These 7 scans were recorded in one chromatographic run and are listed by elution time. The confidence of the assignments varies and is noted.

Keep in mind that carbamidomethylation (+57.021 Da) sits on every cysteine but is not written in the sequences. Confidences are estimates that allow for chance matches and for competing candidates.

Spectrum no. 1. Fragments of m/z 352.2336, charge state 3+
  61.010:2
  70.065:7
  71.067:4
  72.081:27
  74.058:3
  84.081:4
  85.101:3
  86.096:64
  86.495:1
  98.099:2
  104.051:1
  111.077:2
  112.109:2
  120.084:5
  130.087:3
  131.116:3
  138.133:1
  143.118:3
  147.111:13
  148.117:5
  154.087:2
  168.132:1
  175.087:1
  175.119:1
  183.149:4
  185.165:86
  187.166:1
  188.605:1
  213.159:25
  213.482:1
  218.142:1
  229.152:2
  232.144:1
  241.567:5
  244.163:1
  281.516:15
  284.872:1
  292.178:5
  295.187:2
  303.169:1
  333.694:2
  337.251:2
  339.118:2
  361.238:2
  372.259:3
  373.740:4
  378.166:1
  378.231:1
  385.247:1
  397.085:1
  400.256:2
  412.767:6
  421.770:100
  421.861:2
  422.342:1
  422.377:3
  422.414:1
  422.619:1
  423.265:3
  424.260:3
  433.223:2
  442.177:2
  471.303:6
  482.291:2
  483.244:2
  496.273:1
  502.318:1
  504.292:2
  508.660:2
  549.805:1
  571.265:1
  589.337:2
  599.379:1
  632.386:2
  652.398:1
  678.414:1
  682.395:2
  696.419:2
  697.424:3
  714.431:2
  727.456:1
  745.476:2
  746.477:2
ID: LVPLKE[Methyl]TIK
Chance of being right: 50%
Close rivals: LVPLK[Methyl]ETIK (40%)
The doubt is over which residue is modified.
Fragment annotation, taking the likeliest candidate: 421.770 y7++; 185.165 a2; 86.096 immonium L/I; 72.081 immonium V; 213.159 b2; 281.516 y7+++; 147.111 y1; 70.065 immonium P; 471.303 y8++; 412.767 y7-H2O++; 84.081 immonium K-NH3; 74.058 y1++; 130.087 y1-NH3; 696.419 internal PLKE[Methyl]TI; 504.292 y4; 632.386 y5; 361.238 y3; 745.476 y6; 482.291 internal PLKE[Methyl]; 727.456 y6-H2O

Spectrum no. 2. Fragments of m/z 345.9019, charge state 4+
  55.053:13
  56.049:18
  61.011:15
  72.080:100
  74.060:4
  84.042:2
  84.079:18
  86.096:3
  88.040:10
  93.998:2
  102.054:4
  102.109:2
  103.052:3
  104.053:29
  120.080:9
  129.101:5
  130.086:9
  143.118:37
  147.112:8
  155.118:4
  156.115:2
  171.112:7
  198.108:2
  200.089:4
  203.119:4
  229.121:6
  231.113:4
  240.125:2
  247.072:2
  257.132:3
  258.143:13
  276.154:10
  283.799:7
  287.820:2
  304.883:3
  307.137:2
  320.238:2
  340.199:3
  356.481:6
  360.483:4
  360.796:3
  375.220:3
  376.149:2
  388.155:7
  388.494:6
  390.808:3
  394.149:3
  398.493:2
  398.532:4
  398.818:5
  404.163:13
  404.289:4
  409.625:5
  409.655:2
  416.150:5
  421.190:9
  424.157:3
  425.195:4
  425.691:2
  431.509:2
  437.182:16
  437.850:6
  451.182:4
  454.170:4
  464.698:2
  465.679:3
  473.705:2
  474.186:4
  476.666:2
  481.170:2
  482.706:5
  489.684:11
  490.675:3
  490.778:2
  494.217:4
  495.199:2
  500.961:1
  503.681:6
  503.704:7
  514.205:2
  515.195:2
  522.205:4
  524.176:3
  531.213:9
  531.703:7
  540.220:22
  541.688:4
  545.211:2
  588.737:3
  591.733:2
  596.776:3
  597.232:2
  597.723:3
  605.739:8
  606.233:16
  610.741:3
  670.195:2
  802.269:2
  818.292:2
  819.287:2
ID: AVMDDFAAFVEK with a calcium ion in place of two protons (+37.947 Da) (unlocalised)
Chance of being right: 90%
Close rivals: none in contention
Fragment annotation: 72.080 immonium V; 143.118 a2; 104.053 immonium M; 540.220 y9++; 84.079 immonium K-NH3; 258.143 y2-H2O; 88.040 immonium D; 276.154 y2; 120.080 immonium F; 130.086 y1-NH3; 531.213 y9-H2O++; 147.112 y1; 605.739 y10++; 531.703 y9-NH3++; 171.112 b2; 482.706 y8++; 129.101 y1-H2O; 203.119 internal VM-CO; 102.054 immonium E; 231.113 internal VM; 74.060 y1++; 375.220 y3; 473.705 y8-H2O++; 597.232 y10-NH3++; 247.072 internal MD

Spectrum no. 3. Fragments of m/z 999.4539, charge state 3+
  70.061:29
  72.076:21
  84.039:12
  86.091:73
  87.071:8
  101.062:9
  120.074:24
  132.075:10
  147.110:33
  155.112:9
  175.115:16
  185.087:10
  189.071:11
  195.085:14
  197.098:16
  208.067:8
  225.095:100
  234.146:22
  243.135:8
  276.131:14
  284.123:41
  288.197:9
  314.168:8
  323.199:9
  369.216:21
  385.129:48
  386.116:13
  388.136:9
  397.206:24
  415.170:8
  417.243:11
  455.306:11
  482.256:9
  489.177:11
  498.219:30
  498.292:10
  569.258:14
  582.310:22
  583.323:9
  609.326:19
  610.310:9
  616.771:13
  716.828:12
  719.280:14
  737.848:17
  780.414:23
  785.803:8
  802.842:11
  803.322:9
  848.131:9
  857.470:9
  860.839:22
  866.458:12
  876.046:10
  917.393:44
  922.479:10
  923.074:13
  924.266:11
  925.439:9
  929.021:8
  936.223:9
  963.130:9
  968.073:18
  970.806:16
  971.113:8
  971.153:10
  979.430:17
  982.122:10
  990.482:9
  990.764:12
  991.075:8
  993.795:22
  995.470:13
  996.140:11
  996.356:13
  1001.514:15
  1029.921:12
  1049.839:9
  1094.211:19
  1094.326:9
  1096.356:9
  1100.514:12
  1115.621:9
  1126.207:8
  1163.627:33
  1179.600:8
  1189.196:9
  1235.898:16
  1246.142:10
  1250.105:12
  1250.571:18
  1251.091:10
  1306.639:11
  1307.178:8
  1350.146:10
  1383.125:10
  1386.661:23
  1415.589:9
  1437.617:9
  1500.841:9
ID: SHCIAEVENDEMPADLPSLAADFVESK + a sodium ion in place of a proton (+21.982 Da) (site open)
Chance of being right: 40%
Close rivals: something else (60%)
Fragment annotation: 225.095 b2; 385.129 b3; 917.393 b16++; 1163.627 y11; 498.219 b4; 1386.661 y25++; 780.414 y15++; 234.146 y2; 860.839 b15++; 582.310 y11++; 993.795 parent-NH3+++; 369.216 internal PSLA; 609.326 y5; 276.131 b5-H2O++; 569.258 b5; 719.280 b12++; 1306.639 y24++; 803.322 b14++; 415.170 internal MPAD

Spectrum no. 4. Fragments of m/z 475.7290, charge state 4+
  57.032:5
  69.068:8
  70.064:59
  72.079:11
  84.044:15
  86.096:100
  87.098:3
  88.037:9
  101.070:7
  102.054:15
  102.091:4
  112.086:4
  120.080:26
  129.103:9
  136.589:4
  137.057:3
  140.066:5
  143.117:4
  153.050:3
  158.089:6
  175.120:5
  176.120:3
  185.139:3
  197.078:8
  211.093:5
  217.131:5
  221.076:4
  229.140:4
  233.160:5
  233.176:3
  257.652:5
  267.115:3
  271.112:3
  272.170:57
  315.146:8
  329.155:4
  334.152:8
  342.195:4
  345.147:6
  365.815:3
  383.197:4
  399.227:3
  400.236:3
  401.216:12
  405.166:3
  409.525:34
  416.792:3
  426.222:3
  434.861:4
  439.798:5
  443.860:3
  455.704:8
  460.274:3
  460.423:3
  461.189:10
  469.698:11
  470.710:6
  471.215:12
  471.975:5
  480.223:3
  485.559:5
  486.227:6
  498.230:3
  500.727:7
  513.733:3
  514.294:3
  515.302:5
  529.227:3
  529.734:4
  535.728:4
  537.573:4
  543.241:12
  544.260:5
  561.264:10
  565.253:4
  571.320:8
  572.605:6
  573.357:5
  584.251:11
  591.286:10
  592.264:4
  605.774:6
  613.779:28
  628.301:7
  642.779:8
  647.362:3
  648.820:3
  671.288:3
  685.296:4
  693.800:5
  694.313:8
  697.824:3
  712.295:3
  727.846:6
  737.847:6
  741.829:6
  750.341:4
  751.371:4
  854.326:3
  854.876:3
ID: QGFIDLPEFPFGLEPR with a calcium ion in place of two protons (+37.947 Da); the site is not settled
Chance of being right: 90%
Close rivals: none in contention
Fragment annotation: 86.096 immonium L/I; 70.064 immonium P; 272.170 y2; 613.779 y10++; 120.080 immonium F; 84.044 immonium E-H2O; 102.054 immonium E; 401.216 y3; 561.264 b5; 315.146 b3-H2O; 571.320 y5; 101.070 a1; 727.846 y12++; 257.652 y4++; 175.120 y1; 383.197 y3-H2O; 136.589 y2++; 565.253 y9++; 112.086 immonium R-NH3; 514.294 y4; 87.098 immonium L/I iso1

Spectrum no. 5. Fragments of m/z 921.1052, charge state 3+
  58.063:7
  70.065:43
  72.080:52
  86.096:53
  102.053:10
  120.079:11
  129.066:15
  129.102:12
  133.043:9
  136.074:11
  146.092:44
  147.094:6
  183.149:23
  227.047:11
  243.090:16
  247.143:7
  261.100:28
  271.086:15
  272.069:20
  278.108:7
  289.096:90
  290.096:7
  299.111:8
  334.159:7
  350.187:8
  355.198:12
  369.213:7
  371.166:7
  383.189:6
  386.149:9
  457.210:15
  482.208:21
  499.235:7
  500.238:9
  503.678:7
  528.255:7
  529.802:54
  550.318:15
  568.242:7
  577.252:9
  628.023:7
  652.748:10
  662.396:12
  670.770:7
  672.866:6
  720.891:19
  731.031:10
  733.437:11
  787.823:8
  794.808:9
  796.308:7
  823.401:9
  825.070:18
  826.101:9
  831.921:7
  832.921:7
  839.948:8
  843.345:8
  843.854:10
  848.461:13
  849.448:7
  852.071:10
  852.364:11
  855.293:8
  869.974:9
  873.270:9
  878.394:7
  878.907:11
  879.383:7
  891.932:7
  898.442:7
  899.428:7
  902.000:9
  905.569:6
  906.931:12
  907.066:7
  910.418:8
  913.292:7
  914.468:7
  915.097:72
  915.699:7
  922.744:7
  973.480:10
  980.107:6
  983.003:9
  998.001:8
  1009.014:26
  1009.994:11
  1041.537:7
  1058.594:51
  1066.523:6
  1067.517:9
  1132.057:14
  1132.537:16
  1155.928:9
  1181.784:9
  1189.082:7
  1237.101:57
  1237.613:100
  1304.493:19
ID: QCPIMDPAWEAPEGVPIDAIIFGGR with a sodium ion in place of a proton (+21.982 Da) (unlocalised)
Chance of being right: 40%
Close rivals: something else (60%)
Fragment annotation: 1237.613 y23++ iso1; 289.096 b2; 915.097 parent-H2O+++; 1237.101 y23++; 529.802 y10++; 86.096 immonium L/I; 72.080 immonium V; 1058.594 y10; 70.065 immonium P; 261.100 a2; 1009.014 y19++; 482.208 b4-NH3; 272.069 b2-NH3; 1304.493 b11-NH3; 720.891 y14++; 271.086 b2-H2O; 457.210 internal PIMD; 1132.057 y21++; 848.461 y8; 662.396 y6; 120.079 immonium F; 733.437 y7; 102.053 immonium E; 823.401 y16-NH3++; 386.149 b3; 133.043 immonium C(cam); 831.921 y16++; 499.235 b4; 1066.523 y20++; 383.189 internal PEGV

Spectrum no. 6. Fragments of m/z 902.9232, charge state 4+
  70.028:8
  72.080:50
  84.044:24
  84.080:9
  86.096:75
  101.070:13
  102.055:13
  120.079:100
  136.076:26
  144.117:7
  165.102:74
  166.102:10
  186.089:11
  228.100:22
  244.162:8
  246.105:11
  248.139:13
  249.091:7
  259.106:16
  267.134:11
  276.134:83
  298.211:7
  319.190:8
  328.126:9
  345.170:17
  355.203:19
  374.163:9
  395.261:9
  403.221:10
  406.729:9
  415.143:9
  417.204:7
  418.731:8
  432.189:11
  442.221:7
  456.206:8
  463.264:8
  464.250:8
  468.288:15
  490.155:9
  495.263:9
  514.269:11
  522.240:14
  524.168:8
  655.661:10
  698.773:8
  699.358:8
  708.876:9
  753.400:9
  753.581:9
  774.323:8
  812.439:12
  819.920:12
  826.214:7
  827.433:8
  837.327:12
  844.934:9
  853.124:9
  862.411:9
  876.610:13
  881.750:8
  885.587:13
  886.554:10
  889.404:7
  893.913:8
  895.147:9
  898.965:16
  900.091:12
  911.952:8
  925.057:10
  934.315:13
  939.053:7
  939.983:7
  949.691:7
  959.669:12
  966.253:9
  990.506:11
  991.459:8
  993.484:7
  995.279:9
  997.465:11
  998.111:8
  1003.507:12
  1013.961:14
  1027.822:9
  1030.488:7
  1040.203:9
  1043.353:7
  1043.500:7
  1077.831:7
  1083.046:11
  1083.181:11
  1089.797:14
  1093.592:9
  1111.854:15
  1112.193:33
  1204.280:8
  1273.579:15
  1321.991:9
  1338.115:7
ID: FQSSAVMALQEACEAYLVGLFEDTNLCAIHAK plus a sodium ion in place of a proton (+21.982 Da), site not determined
Chance of being right: 40%
Close rivals: something else (60%)
Fragment annotation: 120.079 immonium F; 276.134 b2; 86.096 immonium L/I; 72.080 immonium V; 1112.193 y30+++ iso1; 136.076 immonium Y; 84.044 immonium E-H2O; 355.203 y3; 259.106 b2-NH3; 468.288 y4; 1273.579 y22++; 1111.854 y30+++; 102.055 immonium E; 248.139 a2; 101.070 immonium Q; 812.439 y7; 514.269 y9++; 432.189 b4-H2O; 246.105 internal SSA; 406.729 y7++; 490.155 internal EACE; 374.163 internal QSSA; 84.080 immonium K-NH3; 699.358 y6; 911.952 y16++; 993.484 y17++

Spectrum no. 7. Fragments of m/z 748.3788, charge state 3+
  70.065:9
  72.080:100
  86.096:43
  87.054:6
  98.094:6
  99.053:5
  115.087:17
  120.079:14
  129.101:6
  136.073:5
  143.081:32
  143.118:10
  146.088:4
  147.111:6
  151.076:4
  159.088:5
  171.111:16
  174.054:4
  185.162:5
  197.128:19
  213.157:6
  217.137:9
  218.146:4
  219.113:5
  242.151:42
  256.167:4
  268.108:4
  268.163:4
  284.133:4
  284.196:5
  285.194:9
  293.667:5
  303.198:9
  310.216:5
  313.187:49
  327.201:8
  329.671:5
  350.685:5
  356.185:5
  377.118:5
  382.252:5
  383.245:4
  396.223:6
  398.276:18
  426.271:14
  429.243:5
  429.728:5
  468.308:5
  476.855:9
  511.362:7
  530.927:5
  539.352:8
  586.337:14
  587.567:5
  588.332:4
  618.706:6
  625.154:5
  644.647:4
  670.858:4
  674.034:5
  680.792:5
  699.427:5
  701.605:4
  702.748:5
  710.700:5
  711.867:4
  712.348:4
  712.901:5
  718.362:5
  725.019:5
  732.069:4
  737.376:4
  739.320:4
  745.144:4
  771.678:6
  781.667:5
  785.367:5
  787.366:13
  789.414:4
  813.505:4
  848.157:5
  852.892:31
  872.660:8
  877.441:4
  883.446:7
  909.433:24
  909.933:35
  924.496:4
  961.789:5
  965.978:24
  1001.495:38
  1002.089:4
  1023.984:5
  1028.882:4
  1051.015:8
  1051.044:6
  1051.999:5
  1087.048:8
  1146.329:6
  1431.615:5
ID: AAVALLMDTFSCELLPWGVK and a sodium ion in place of a proton (+21.982 Da), position not fixed by the fragments
Chance of being right: 90%
Close rivals: none in contention
Fragment annotation: 72.080 immonium V; 313.187 b4; 86.096 immonium L/I; 242.151 b3; 1001.495 y17++; 909.933 y15++ iso1; 143.081 b2; 852.892 y14++; 965.978 y16++; 909.433 y15++; 398.276 a5; 115.087 a2; 426.271 b5; 120.079 immonium F; 586.337 y5; 787.366 y13++; 70.065 immonium P; 285.194 y3-H2O; 303.198 y3; 539.352 b6; 1051.015 y18++; 511.362 a6; 147.111 y1; 129.101 y1-H2O; 293.667 y5++; 699.427 y6; 1431.615 b13; 284.196 internal VAL

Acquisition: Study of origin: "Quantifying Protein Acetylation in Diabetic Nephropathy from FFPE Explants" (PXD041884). Species sampled: Homo sapiens. The study tests whether lysine acetylation and protein abundance differ in formalin-fixed paraffin-embedded kidney explant tissue from patients with diabetic kidney disease (n=5) compared with non-diabetic donors (n=7). Total proteome and acetyl-lysine immunoprecipitated peptides were profiled. The deposited runs are group-pooled samples acquired in MS/MS mode to build the peptide identification library. Protease for the digest: trypsin. MS/MS on 6550 iFunnel Q-TOF LC/MS, fragmentation by CID.